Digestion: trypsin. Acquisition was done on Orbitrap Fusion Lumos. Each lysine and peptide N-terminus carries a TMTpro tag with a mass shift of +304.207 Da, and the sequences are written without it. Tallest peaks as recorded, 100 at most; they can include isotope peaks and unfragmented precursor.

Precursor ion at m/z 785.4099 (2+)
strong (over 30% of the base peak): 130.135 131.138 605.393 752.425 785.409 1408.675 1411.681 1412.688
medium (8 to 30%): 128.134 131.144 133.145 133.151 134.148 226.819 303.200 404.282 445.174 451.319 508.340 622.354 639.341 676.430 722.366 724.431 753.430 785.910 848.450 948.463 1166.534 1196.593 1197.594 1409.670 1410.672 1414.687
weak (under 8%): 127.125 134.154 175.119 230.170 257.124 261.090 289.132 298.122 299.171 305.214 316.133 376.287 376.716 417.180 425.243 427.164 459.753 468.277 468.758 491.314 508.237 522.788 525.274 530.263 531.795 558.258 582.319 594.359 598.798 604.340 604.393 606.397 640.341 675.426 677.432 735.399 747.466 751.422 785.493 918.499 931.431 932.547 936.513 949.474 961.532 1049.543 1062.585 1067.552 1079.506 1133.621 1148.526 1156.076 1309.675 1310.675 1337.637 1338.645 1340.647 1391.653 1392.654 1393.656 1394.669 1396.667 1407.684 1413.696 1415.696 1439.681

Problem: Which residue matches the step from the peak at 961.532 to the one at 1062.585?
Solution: The gap amounts to 101.053; the matching residue is threonine (T) at residue mass 101.048.

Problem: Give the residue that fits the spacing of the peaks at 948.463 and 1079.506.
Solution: The step is 131.043; methionine (M) has residue mass 131.040 and matches it.

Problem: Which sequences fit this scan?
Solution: VSMPEITAMMR - 99%

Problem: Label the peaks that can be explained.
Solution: 175.119 y1+, 508.237 y4+, 722.366 y6+, 948.463 y8+, 1079.506 y9+, 1166.534 y10+, 404.282 b1+, 491.314 b2+, 622.354 b3+, 848.450 b5+, 961.532 b6+, 1062.585 b7+, 1133.621 b8+, 289.132 y2-NH3+, 931.431 y8-NH3+, 1148.526 y10-H2O+, 604.340 b3-H2O+, 376.287 a1+, 594.359 a3+, 785.409 p++, 305.214 intact tag, 127.125 tag reporter, 128.134 tag reporter, 130.135 tag reporter, 131.138 tag reporter, 131.144 tag reporter, 133.145 tag reporter, 133.151 tag reporter, 134.148 tag reporter, 134.154 tag reporter, 785.910 p++ isotope, 949.474 y8+ isotope
Likely interfering peptide: YNGLPSMEILGQAAPGK, charge 3, m/z 785.44; its peaks: 451.319 y1+, 508.340 y2+, 582.319 b2+, 605.393 y3+, 639.341 b3+, 676.430 y4+, 747.466 y5+, 752.425 b4+, 932.547 y7+, 936.513 b6+, 1067.552 b7+, 1196.593 b8+, 1309.675 b9+